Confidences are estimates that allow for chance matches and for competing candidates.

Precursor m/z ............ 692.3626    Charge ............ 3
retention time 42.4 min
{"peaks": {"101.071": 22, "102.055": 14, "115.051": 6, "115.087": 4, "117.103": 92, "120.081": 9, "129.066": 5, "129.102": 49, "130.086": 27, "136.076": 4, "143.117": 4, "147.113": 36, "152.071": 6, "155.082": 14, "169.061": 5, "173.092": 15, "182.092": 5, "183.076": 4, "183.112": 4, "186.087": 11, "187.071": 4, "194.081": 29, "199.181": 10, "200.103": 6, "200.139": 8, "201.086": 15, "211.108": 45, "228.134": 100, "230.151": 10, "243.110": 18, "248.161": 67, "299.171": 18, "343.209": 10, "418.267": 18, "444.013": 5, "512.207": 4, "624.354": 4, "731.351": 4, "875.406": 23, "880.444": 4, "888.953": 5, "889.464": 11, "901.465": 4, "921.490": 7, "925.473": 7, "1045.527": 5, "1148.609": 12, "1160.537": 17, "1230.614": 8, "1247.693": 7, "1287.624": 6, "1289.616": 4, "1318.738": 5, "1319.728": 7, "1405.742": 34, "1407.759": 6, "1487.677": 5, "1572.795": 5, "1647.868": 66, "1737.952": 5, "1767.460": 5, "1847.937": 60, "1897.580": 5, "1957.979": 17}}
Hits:
- VQAEGGQSAVARPMFQGITK - 0.99
Formula: C89H147N27O28S; Monoisotopic mass: 2074.0630 Da; Precursor error: +1.5 ppm; From protein: DNA-directed RNA polymerase subunit beta' (rpoC, A0AAE6M8H3); Position in protein: 1296-1315
Fragment annotation: 147.113 -> y1; 248.161 -> y2; 418.267 -> y4; 921.490 -> y8; 1148.609 -> y10; 1247.693 -> y11; 624.354 -> y11(2+); 1318.738 -> y12; 1405.742 -> y13; 1647.868 -> y16; 888.953 -> y17(2+); 1847.937 -> y18; 228.134 -> b2; 299.171 -> b3; 129.102 -> y1-H2O; 130.086 -> y1-NH3; 230.151 -> y2-H2O; 880.444 -> y17-NH3(2+); 1957.979 -> y19-H2O; 211.108 -> b2-NH3; 200.139 -> a2; 115.051 -> int. GG; 169.061 -> int. EG-H2O; 173.092 -> int. AE-CO; 183.076 -> int. AE-H2O; 186.087 -> int. GQ; 187.071 -> int. EG; 200.103 -> int. QA; 201.086 -> int. AE; 243.110 -> int. GGQ; 101.071 -> imm. Q; 102.055 -> imm. E; 120.081 -> imm. F

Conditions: Conditions of this sample: material: cell pellet. Enzyme: trypsin. For these measurements the instrument was Q Exactive.